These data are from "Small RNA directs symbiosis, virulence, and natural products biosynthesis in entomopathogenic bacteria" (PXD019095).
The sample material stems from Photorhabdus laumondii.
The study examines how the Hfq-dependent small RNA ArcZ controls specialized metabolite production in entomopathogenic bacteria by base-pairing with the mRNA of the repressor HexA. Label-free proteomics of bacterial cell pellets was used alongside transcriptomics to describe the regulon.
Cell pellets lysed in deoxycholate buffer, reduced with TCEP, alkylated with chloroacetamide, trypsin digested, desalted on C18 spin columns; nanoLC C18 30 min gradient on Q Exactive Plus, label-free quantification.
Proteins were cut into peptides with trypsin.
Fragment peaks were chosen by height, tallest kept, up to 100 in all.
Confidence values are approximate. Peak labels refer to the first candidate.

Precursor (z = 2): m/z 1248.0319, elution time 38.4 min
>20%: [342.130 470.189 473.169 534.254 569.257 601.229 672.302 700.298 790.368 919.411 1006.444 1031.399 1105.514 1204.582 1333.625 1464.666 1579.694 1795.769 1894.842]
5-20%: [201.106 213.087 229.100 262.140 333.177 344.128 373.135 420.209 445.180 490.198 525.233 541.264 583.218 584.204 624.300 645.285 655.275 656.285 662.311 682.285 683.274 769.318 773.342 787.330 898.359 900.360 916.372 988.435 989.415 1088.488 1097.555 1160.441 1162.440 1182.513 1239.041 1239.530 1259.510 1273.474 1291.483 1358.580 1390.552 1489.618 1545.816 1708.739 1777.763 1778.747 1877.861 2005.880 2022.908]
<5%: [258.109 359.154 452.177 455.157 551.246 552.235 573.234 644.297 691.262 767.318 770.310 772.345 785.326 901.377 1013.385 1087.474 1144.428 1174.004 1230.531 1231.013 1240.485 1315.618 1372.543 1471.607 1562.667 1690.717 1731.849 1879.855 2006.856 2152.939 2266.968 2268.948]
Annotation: 1006.444 -> y9+, 1795.769 -> y16+, 1105.514 -> y10+, 700.298 -> b6+, 601.229 -> b5+, 470.189 -> internal PDEQ, 1204.582 -> y11+, 569.257 -> internal PDEQV, 1894.842 -> y17+, 790.368 -> y7+, 1579.694 -> y14+, 1031.399 -> b9+, 1333.625 -> y12+, 1464.666 -> y13+, 672.302 -> a6+, 473.169 -> b4+, 534.254 -> y5+, 919.411 -> y8+, 342.130 -> internal PDE, 1708.739 -> y15+, 1291.483 -> b11+, 1239.530 -> precursor-NH3++, 662.311 -> y6+, 420.209 -> y4+, 1390.552 -> b12+, 1489.618 -> b13+, 773.342 -> y7-NH3+, 344.128 -> b3+, 787.330 -> b7+, 916.372 -> b8+, 213.087 -> internal PD, 1778.747 -> y16-NH3+, 333.177 -> y3+, 262.140 -> y2+, 1162.440 -> b10+, 989.415 -> y9-NH3+, 645.285 -> y6-NH3+, 1182.513 -> y21++, 769.318 -> b7-H2O+, 656.285 -> internal PDEQVS, 229.100 -> b2+, 445.180 -> a4+, 1777.763 -> y16-H2O+, 584.204 -> b5-NH3+, 683.274 -> b6-NH3+, 682.285 -> b6-H2O+, 201.106 -> a2+, 2022.908 -> y18+, 2005.880 -> y18-NH3+, 988.435 -> y9-H2O+, 373.135 -> internal DEQ, 583.218 -> b5-H2O+, 1273.474 -> b11-H2O+, 1088.488 -> y10-NH3+, 1013.385 -> b9-H2O+, 2266.968 -> y20+, 1372.543 -> b12-H2O+, 2006.856 -> y18-NH3+ iso1, 1562.667 -> y14-NH3+, 1471.607 -> b13-H2O+, 1144.428 -> b10-H2O+, 573.234 -> a5+, 258.109 -> internal EQ, 1690.717 -> y15-H2O+, 1315.618 -> y12-H2O+, 770.310 -> b7-NH3+, 644.297 -> y6-H2O+, 1174.004 -> y21-NH3++, 455.157 -> b4-H2O+
Peptide matches:
1. MPDEQVSEDMEVVSEQQNSADK: very strong, 99%
Modifications: none | Monoisotopic mass: 2494.0476 Da | Cleavages seen: 20 of 21 | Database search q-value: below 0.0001 | From protein: Protein GrpE (grpE, Q7N1U7) | Taxon: Photorhabdus laumondii | Observed mass: 2494.049 Da | Order taken from the database: D21-K22